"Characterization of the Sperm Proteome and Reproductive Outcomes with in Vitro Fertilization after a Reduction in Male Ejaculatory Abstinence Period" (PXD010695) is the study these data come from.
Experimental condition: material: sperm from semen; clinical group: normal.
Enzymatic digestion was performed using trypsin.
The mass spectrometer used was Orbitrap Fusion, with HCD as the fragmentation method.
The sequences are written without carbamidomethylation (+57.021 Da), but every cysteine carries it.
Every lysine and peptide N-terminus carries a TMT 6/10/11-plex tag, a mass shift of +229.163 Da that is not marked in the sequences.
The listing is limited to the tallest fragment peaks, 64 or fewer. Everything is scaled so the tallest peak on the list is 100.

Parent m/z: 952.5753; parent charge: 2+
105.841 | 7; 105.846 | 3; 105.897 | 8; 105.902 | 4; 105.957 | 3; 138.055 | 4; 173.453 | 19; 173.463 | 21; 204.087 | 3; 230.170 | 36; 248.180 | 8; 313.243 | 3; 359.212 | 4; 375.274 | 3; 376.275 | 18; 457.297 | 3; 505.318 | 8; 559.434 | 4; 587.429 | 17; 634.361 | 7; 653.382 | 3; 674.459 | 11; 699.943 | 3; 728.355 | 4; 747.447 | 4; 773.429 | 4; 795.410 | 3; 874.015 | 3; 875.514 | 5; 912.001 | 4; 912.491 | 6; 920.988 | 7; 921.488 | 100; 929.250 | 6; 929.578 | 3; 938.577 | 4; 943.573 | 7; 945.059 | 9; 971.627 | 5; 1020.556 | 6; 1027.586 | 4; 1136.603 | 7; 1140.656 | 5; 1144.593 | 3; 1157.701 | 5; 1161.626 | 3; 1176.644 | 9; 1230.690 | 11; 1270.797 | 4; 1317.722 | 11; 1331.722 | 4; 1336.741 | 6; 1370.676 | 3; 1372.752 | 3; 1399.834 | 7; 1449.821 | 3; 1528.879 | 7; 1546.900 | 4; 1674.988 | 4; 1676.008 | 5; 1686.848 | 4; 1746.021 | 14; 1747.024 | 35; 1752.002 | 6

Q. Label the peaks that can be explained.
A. 230.170 [intact tag] | 376.275 [y1] | 505.318 [y2] | 559.434 [a1] | 587.429 [b1] | 634.361 [y3] | 674.459 [b2] | 747.447 [y4] | 943.573 [p-H2O++] | 971.627 [b5] | 1020.556 [y6] | 1157.701 [b6] | 1230.690 [y8] | 1270.797 [b7] | 1317.722 [y9] | 1399.834 [b8] | 1528.879 [b9]

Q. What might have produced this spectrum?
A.
1. KSPLSWIEEK 99%

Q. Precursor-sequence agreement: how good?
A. Against the calculated m/z of 952.5766, the error is -1.4 ppm.

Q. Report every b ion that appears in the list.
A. b1, b2, b5, b6, b7, b8 and b9.